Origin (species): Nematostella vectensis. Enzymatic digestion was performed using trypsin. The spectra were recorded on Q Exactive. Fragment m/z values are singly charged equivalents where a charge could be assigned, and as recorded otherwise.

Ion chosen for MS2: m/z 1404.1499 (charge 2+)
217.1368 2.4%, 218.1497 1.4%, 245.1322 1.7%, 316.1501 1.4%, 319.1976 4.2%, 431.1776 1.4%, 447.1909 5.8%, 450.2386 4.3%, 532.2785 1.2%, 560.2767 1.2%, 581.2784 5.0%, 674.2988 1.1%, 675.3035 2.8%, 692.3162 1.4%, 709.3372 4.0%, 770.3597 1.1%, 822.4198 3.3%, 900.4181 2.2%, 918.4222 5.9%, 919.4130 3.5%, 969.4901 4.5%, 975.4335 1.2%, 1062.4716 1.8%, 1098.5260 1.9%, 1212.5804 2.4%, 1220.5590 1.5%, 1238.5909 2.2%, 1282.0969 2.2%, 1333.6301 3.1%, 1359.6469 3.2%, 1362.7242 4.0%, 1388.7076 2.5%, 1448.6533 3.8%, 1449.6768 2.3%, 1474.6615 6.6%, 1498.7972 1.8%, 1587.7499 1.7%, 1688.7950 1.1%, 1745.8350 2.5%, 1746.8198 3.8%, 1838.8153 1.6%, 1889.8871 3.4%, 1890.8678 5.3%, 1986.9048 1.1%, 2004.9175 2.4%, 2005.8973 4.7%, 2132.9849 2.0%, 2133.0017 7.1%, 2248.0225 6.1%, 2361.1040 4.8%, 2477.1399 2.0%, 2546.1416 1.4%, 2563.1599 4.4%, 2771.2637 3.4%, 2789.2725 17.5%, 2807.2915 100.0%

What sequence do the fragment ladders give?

Precursor m/z 1404.1499 at 2+ works out to 2806.285 Da neutral mass.

y-ion ladder, read starting at the C-terminus, from H2O plus a proton (19.018):
y2 218.1497: +199.1319 = possibly A + K
y3 319.1976: +101.0479 = T
y4 450.2386: +131.0410 = M
y5 581.2784: +131.0398 = M
y6 709.3372: +128.0588 = Q
y7 822.4198: +113.0826 = L/I
y8 969.4901: +147.0703 = F
y9 1098.5260: +129.0359 = E
y10 1212.5804: +114.0544 = N
y11 1359.6469: +147.0665 = F
y12 1474.6615: +115.0146 = D
y13 1587.7499: +113.0884 = L/I
y14 1688.7950: +101.0451 = T
y15 1745.8350: +57.0400 = G
y17 1889.8871: +144.0521 = possibly G + S
y18 2004.9175: +115.0304 = D
y19 2133.0017: +128.0842 = K
y20 2248.0225: +115.0208 = D
y21 2361.1040: +113.0815 = L/I
y23 2563.1599: +202.0559 = possibly D + S
The gap from the last y ion to the whole peptide (MH+) is 244.13, which corresponds to possibly F + P, or L/I + M

b series, reading in from the N-terminus, initial value a proton (1.007):
b2 245.1322: +244.1249 = possibly F + P, or L/I + M
b4 447.1909: +202.0587 = possibly A + M, or D + S
b5 560.2767: +113.0858 = L/I
b6 675.3035: +115.0268 = D
b8 918.4222: +243.1187 = possibly D + K, or G + W, or R + S
b9 975.4335: +57.0113 = G
b10 1062.4716: +87.0381 = S
b12 1220.5590: +158.0874 = possibly A + S, or G + T
b13 1333.6301: +113.0711 = L/I
b14 1448.6533: +115.0232 = D
b 1838.8153: +390.1620 = an unresolved gap

Combined: (244.1249 Da)(202.0587 Da)LDKDGSGTLDFNEFLQMMT(199.1319 Da). These steps give only the mass of each gap. Any L could be I.

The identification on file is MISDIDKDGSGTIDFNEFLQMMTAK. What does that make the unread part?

MI weighs 244.125, for the gap of 244.1249.
SD weighs 202.059, for the gap of 202.0587.
AK weighs 199.132, for the gap of 199.1319.
Whole peptide: calculated 2806.286 Da, measured 2806.285.

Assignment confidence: 99%
Assignments: 218.1497 y2, 319.1976 y3, 450.2386 y4, 581.2784 y5, 709.3372 y6, 822.4198 y7, 969.4901 y8, 1098.5260 y9, 1212.5804 y10, 1359.6469 y11, 1474.6615 y12, 1587.7499 y13, 1688.7950 y14, 1745.8350 y15, 1889.8871 y17, 2004.9175 y18, 2133.0017 y19, 2248.0225 y20, 2361.1040 y21, 1238.5909 y22^2, 2563.1599 y23, 1282.0969 y23^2, 245.1322 b2, 447.1909 b4, 560.2767 b5, 675.3035 b6, 918.4222 b8, 975.4335 b9, 1062.4716 b10, 1220.5590 b12, 1333.6301 b13, 1448.6533 b14, 1838.8153 b17, 692.3162 y6-17, 1986.9048 y18-18, 2546.1416 y23-17, 900.4181 b8-18, 217.1368 a2, 532.2785 a5, 2807.2915 p, 316.1501 internal-ISD, 431.1776 internal-SDID